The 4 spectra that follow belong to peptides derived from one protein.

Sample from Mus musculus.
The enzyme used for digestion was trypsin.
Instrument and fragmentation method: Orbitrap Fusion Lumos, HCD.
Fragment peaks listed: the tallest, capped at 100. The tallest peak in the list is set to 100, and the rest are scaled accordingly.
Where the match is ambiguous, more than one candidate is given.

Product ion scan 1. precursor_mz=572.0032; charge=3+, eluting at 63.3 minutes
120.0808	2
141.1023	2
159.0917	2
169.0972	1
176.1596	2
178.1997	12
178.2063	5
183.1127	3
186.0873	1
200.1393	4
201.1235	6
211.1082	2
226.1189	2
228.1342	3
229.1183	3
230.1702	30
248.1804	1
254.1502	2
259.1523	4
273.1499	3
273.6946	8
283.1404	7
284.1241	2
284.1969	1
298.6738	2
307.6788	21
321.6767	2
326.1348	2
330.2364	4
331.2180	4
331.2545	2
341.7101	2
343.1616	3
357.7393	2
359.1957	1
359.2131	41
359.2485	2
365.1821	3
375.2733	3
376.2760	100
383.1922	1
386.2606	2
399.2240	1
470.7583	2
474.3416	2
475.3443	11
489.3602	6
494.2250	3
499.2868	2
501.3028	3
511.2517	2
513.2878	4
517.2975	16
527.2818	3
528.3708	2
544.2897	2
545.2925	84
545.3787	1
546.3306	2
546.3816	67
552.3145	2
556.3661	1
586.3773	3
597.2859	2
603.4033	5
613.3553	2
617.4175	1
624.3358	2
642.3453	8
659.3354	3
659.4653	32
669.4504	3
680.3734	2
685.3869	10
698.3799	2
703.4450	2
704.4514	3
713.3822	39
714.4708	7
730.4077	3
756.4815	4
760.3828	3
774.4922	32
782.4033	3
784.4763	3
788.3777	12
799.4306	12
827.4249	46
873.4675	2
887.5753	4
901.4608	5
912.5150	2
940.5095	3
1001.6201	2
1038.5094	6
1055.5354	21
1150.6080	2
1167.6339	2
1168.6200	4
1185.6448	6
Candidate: [TMT6plex]-EWPANLDLK[Acetyl]K[TMT6plex]
Est. probability: 0.90
Explained peaks: y1 = 376.2760, y2 = 546.3816, y2^2 = 273.6946, y3 = 659.4653, y3^2 = 330.2364, y4 = 774.4922, y5 = 887.5753, y6 = 1001.6201, b1 = 359.2131, b2 = 545.2925, b3 = 642.3453, b4 = 713.3822, b5 = 827.4249, b6 = 940.5095, b7 = 1055.5354, b8 = 1168.6200, y1-NH3 = 359.2485, y2-H2O = 528.3708, y4-H2O = 756.4815, b2-H2O = 527.2818, b3-H2O = 624.3358, b7-NH3 = 1038.5094, b8-H2O = 1150.6080, a1 = 331.2180, a2 = 517.2975, a4 = 685.3869, a5 = 799.4306, a6 = 912.5150, PA-CO internal = 141.1023, PA internal = 169.0972, AN internal = 186.0873, NL-CO internal = 200.1393, LD-CO internal = 201.1235, NL internal = 228.1342, LD internal = 229.1183, PAN internal = 283.1404, LK[Acetyl] internal = 284.1969, NLD internal = 343.1616, DLK[Acetyl] internal = 399.2240, PANLD internal = 511.2517, imm(W) = 159.0917, whole tag = 230.1702

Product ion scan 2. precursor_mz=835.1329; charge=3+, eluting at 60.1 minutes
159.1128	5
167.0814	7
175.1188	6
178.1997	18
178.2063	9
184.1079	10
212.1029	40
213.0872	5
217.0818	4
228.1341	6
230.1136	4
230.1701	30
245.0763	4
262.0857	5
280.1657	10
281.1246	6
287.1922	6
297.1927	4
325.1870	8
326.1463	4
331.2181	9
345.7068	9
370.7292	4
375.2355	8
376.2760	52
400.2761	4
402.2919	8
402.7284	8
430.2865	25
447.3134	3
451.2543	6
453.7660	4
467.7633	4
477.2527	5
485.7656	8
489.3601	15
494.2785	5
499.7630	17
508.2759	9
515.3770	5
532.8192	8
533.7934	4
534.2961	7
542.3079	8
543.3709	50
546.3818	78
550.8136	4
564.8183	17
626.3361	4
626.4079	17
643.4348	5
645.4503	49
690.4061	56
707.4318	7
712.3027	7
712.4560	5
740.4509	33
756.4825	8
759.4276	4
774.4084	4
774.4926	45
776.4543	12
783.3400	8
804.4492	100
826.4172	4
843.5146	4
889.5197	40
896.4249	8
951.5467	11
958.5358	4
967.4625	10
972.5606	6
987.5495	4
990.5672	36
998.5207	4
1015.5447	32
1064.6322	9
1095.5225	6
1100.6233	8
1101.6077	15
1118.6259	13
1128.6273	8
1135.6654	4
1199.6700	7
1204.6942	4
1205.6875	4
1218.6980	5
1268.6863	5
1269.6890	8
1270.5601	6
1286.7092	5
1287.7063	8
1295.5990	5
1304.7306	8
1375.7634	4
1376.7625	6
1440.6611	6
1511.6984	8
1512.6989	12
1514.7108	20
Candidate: [TMT6plex]-TVLM[Oxidation]NPNIASVQTN[Deamidated]EVGLK[TMT6plex]
Est. probability: 0.99
Explained peaks: y1 = 376.2760, y2 = 489.3601, y3 = 546.3818, y4 = 645.4503, y5 = 774.4926, y6 = 889.5197, y7 = 990.5672, y8 = 1118.6259, y10 = 1304.7306, y11 = 1375.7634, b1 = 331.2181, b2 = 430.2865, b3 = 543.3709, b4 = 690.4061, b5 = 804.4492, b7 = 1015.5447, b8 = 1128.6273, b9 = 1199.6700, b10 = 1286.7092, y5-H2O = 756.4825, y7-H2O = 972.5606, y8-H2O = 1100.6233, y8-NH3 = 1101.6077, y8-H2O^2 = 550.8136, y10-NH3 = 1287.7063, b4-CH4SO = 626.4079, b5-CH4SO = 740.4509, b7-CH4SO = 951.5467, b7-NH3 = 998.5207, b8-CH4SO = 1064.6322, b9-CH4SO = 1135.6654, b10-H2O = 1268.6863, a2 = 402.2919, a3 = 515.3770, a5 = 776.4543, a7 = 987.5495, NP-CO internal = 184.1079, NP internal = 212.1029, TN[Deamidated] internal = 217.0818, NI internal = 228.1341, QT internal = 230.1136, N[Deamidated]E internal = 245.0763, M[Oxidation]N internal = 262.0857, PNI internal = 325.1870, NPN internal = 326.1463, whole tag = 230.1701, y11 isotope = 1376.7625

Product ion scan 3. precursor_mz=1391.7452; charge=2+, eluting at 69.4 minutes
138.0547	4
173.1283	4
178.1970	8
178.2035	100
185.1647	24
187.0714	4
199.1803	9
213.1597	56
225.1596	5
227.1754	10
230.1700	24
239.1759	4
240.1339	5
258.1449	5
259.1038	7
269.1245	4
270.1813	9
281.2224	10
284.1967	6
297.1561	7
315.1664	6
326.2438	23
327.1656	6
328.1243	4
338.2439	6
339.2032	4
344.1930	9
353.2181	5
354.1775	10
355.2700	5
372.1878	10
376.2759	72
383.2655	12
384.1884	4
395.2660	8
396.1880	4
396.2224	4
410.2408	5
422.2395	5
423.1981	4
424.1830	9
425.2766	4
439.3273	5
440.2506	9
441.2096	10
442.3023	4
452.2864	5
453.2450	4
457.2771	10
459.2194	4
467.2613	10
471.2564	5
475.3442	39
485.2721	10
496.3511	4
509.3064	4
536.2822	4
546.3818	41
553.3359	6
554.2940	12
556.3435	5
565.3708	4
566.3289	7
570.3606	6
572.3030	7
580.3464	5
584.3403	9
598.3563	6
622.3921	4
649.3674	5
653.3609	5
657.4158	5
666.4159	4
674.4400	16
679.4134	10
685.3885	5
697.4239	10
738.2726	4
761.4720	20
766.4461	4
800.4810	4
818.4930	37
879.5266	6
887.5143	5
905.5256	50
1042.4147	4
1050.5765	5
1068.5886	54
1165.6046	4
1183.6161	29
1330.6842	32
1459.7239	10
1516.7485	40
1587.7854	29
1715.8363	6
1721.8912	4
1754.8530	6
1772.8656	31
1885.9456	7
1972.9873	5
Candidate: VLILGSGGLSIGQAGEFDYSGSQAVK[TMT6plex]
Est. probability: 0.99
Explained peaks: y1 = 376.2759, y2 = 475.3442, y3 = 546.3818, y4 = 674.4400, y5 = 761.4720, y6 = 818.4930, y7 = 905.5256, y8 = 1068.5886, y9 = 1183.6161, y10 = 1330.6842, y11 = 1459.7239, y12 = 1516.7485, y13 = 1587.7854, y14 = 1715.8363, y15 = 1772.8656, y16 = 1885.9456, y17 = 1972.9873, b2 = 213.1597, b3 = 326.2438, b4 = 439.3273, b5 = 496.3511, b8 = 697.4239, y4-NH3 = 657.4158, y6-H2O = 800.4810, y7-H2O = 887.5143, y8-H2O = 1050.5765, y9-H2O = 1165.6046, y15-H2O = 1754.8530, b6-H2O = 565.3708, b7-H2O = 622.3921, b8-H2O = 679.4134, b10-H2O = 879.5266, a2 = 185.1647, GE internal = 187.0714, LI-CO internal = 199.1803, LI internal = 227.1754, LGS-H2O internal = 240.1339, LGS internal = 258.1449, GSGG internal = 259.1038, ILG internal = 284.1967, LGSG internal = 315.1664, whole tag = 230.1700

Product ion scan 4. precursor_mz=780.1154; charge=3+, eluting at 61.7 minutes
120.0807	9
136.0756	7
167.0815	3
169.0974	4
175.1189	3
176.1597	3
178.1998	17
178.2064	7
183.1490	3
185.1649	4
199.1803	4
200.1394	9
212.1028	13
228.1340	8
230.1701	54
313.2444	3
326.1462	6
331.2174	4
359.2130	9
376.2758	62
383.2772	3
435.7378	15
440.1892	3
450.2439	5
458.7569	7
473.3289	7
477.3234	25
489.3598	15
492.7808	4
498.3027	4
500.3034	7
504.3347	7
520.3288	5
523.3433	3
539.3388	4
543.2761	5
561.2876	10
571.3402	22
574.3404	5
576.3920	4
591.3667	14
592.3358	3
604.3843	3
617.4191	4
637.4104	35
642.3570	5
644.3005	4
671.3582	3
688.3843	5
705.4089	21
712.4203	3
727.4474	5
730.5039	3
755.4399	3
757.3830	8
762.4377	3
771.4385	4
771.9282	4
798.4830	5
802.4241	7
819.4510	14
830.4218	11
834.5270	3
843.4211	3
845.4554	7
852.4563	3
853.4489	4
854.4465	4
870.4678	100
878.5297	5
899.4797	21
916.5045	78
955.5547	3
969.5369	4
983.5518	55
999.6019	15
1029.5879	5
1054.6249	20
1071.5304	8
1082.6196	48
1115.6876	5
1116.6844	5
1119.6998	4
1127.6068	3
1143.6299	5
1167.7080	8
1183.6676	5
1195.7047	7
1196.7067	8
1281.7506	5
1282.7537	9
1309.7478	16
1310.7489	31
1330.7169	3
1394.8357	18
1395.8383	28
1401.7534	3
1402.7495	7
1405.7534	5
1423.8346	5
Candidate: LIRDGSIDLVINLPNNNTK[TMT6plex]
Est. probability: 0.99
Explained peaks: y1 = 376.2758, y2 = 477.3234, y3 = 591.3667, y4 = 705.4089, y5 = 819.4510, y6 = 916.5045, y6^2 = 458.7569, y7 = 1029.5879, y8 = 1143.6299, b3 = 383.2772, b4 = 498.3027, b6 = 642.3570, b7 = 755.4399, b8 = 870.4678, b8^2 = 435.7378, b9 = 983.5518, b10 = 1082.6196, b11 = 1195.7047, b12 = 1309.7478, y3-NH3 = 574.3404, y4-NH3 = 688.3843, y5-NH3 = 802.4241, y6-NH3 = 899.4797, y6-NH3^2 = 450.2439, y16-H2O^2 = 969.5369, b8-H2O = 852.4563, b8-NH3 = 853.4489, a2 = 199.1803, a7 = 727.4474, a9 = 955.5547, a10 = 1054.6249, a11 = 1167.7080, a12 = 1281.7506, IN-CO internal = 200.1394, PN internal = 212.1028, IN internal = 228.1340, PNN internal = 326.1462, PNNN internal = 440.1892, whole tag = 230.1701, b11 isotope = 1196.7067

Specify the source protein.
Carbamoyl-phosphate synthase [ammonia], mitochondrial (Cps1, Q8C196).

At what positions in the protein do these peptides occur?
VLILGSGGLSIGQAGEFDYSGSQAVK (425-450), TVLMNPNIASVQTNEVGLK (459-477), EWPANLDLKK (832-841), LIRDGSIDLVINLPNNNTK (1426-1444).

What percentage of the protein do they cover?
They cover 5% of the protein, 74 of its 1500 residues.